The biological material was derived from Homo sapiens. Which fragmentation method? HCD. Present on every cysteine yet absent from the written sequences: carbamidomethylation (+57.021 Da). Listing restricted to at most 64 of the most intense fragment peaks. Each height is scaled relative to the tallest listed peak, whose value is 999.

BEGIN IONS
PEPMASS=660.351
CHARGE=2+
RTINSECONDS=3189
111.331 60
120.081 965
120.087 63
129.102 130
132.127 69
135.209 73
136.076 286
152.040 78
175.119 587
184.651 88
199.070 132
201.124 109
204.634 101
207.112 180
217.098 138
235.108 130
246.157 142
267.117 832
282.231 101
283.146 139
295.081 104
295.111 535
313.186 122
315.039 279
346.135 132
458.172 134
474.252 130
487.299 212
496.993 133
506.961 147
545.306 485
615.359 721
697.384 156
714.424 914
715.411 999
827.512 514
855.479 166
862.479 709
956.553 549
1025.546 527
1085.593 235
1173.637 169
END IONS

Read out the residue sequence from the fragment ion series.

For the precursor at m/z 660.351 in charge state 2+, the neutral mass is 1318.687 Da.

Reading from the C-terminal end, the y series starts at water plus a proton (19.018):
y1 175.119: +156.101 = R
y2 246.157: +71.038 = A
y4 487.299: +241.142 = a gap, perhaps L/I + Q
y5 615.359: +128.060 = Q
y6 714.424: +99.065 = V
y7 827.512: +113.088 = L/I
y8 956.553: +129.041 = E
y9 1085.593: +129.040 = E
From the final y ion to the whole peptide (MH+): 234.10 = a gap, perhaps A + Y, or F + S, or H + P

These singly charged ions give only part of the sequence: <gap 234.10>EELVQ<gap 241.142>AR. Any L could be I.

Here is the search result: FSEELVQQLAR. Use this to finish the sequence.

FS accounts for the 234.10 gap (calc. 234.100).
QL accounts for the 241.142 gap (calc. 241.143).
Calculated mass 1318.688 Da; observed 1318.687 Da.

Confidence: 0.99
Annotated peaks:
* 175.119 = y1
* 246.157 = y2
* 487.299 = y4
* 615.359 = y5
* 714.424 = y6
* 827.512 = y7
* 956.553 = y8
* 1085.593 = y9
* 235.108 = b2
* 217.098 = b2-H2O
* 346.135 = b3-H2O
* 207.112 = a2
* 313.186 = QLA internal
* 120.081 = imm F